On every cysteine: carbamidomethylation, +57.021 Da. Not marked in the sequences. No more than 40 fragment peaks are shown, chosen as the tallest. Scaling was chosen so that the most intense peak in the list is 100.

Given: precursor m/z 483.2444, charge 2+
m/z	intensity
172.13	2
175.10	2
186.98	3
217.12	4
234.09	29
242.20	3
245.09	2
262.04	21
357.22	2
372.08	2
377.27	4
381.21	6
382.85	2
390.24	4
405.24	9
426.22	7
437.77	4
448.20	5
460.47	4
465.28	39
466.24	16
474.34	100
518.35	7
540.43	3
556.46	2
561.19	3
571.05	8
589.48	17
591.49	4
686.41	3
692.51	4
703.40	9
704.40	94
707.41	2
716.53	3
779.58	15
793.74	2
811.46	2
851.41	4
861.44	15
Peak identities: 474.34: precursor-H2O++, 704.40: y6+, 234.09: a2+, 262.04: b2+, 589.48: y5+, 405.24: y3+, 426.22: y7++, 518.35: y4+, 448.20: b4+, 851.41: y7+, 377.27: b3+, 242.20: y2+, 561.19: b5+, 686.41: y6-H2O+, 811.46: b7+, 245.09: b2-NH3+, 707.41: b6-NH3+
Peptide candidates:
1) NFDALYSK[+8.0142] (prob. 99%)
Mods: a heavy SILAC label on K8 | Elemental formula: C38[13C]6H64N8[15N]2O14 | Theoretical neutral mass: 964.4745 Da | Mass error: -0.3 ppm | Matched intensity: 67% | Cleavages seen: 7 of 7 | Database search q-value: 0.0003 | Observed mass: 964.474 Da

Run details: The sample originates from Staphylococcus aureus subsp. aureus str. Newman. Experimental condition: strain: Newman; material: cells; medium: chemically defined medium without methionine; treatment: methionine addition after methionine deprivation; dose: 10 mM methionine. Enzymatic digestion was performed using trypsin. MS2 resolution: low (0.5 m/z tolerance).